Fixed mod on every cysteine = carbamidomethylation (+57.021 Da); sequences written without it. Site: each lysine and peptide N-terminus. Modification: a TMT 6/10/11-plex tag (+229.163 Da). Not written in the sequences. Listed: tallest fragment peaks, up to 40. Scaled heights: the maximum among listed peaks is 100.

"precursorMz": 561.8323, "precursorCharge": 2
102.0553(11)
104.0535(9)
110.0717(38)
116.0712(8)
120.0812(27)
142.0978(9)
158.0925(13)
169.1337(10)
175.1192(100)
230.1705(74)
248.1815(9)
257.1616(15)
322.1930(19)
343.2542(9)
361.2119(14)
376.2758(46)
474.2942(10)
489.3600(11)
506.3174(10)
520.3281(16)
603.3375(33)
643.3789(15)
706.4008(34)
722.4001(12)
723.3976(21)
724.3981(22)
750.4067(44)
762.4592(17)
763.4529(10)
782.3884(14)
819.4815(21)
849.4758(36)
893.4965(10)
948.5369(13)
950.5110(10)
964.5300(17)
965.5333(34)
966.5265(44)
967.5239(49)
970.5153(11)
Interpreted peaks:
y1 175.1192
y4 520.3281
y6 762.4592
b1 361.2119
b2 474.2942
b3 603.3375
b4 750.4067
b5 849.4758
b6 948.5369
y1-NH3 158.0925
y2-NH3 257.1616
immonium E 102.0553
immonium M 104.0535
immonium F 120.0812
cleaved tag 230.1705
Peptide: MIEFVVR [confident]
Modifications: only the fixed ones
Precursor mass error: +2.7 ppm
Cleavages seen: 6 of 6
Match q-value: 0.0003
Order not shown by the fragments: none

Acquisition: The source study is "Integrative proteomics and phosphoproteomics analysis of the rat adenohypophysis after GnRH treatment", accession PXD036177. Organism(s): Rattus norvegicus. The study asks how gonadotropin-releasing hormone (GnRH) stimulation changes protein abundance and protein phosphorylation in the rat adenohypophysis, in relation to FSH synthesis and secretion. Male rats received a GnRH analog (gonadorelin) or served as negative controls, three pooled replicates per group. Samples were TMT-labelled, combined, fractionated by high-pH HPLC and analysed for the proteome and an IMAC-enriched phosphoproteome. Sample details: material: adenohypophysis; multiplexed conditions: negative control and GnRH (gonadorelin) treated. Digestion: trypsin. Tandem mass spectra were obtained on Q Exactive HF by means of HCD fragmentation.